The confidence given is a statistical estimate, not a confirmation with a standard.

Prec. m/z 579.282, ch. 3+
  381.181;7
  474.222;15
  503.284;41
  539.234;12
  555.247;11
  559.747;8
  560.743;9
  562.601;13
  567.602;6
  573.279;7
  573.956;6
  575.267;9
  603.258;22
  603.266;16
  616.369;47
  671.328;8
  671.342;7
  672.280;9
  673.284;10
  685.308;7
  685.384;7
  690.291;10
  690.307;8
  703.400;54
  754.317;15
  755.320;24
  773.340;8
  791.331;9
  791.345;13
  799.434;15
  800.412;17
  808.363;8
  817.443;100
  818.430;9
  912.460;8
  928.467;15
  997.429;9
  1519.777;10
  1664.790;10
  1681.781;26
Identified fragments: 474.222 b4 | 503.284 y4 | 560.743 b10²⁺ | 573.279 prec-H2O³⁺ | 575.267 a5 | 603.258 b5 | 616.369 y5 | 672.280 b6-H2O | 685.384 y6-H2O | 690.291 b6 | 703.400 y6 | 773.340 b7-H2O | 791.345 b7 | 799.434 y7-H2O | 800.412 y7-NH3 | 817.443 y7 | 1519.777 y13
Suggested sequence: DTKEESTQNSLENIK [near certain, 99%]
Modified residues: none | Molecular formula: C70H118N20O31 | Share of listed intensity explained: 61% | Cleavages seen: 9 of 14

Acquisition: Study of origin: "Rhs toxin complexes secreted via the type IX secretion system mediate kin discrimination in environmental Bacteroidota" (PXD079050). Sample origin: Chryseobacterium nematophagum. Experimental condition: material: culture supernatant (secreted proteins); genotype: wild type; time: overnight culture; extract: TCA precipitation. Digestion: trypsin. Measured on timsTOF HT.